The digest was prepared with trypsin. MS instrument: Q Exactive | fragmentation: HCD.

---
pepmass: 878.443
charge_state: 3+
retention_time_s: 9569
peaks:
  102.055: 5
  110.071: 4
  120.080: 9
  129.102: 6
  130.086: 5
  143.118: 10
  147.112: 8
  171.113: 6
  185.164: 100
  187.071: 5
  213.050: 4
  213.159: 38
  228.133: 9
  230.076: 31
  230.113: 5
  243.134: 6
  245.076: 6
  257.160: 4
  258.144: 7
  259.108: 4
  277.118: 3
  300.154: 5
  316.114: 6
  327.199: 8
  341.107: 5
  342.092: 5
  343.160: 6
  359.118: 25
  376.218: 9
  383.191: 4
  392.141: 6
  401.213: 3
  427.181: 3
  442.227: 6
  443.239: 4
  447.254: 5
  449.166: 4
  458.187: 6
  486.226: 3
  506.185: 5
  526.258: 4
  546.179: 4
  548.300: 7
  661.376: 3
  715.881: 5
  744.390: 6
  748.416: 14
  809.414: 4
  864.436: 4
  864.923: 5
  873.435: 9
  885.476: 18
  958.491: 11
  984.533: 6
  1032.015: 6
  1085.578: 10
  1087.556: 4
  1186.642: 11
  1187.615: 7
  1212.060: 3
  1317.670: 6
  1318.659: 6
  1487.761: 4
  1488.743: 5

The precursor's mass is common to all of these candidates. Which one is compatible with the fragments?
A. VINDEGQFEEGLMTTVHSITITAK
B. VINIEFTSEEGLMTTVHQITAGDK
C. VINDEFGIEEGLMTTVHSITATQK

(C)

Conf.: 99%
Fragment annotation:
Imm-E: 102.055
Imm-H: 110.071
Imm-F: 120.080
y1-H2O: 129.102
y1-NH3: 130.086
GI-CO internal: 143.118
y1: 147.112
GI internal: 171.113
a2: 185.164
EG internal: 187.071
b2: 213.159
IN internal: 228.133
ND internal: 230.076
TQ internal: 230.113
IE internal: 243.134
DE internal: 245.076
y2-H2O: 257.160
y2-NH3: 258.144
EF-H2O internal: 259.108
EF internal: 277.118
GIE internal: 300.154
EEG internal: 316.114
b3: 327.199
NDE-H2O internal: 341.107
IND internal: 343.160
NDE internal: 359.118
y3: 376.218
DEF internal: 392.141
b4: 442.227
y8^2: 443.239
y4: 447.254
DEFG internal: 449.166
NDEF internal: 506.185
y5: 548.300
y6: 661.376
y13^2: 715.881
y14^2: 744.390
y7: 748.416
y16-H2O^2: 864.436
y16-NH3^2: 864.923
y16^2: 873.435
y8: 885.476
y18^2: 958.491
y9: 984.533
y19^2: 1032.015
y10: 1085.578
y20-H2O^2: 1087.556
y11: 1186.642
y12: 1317.670
y14: 1487.761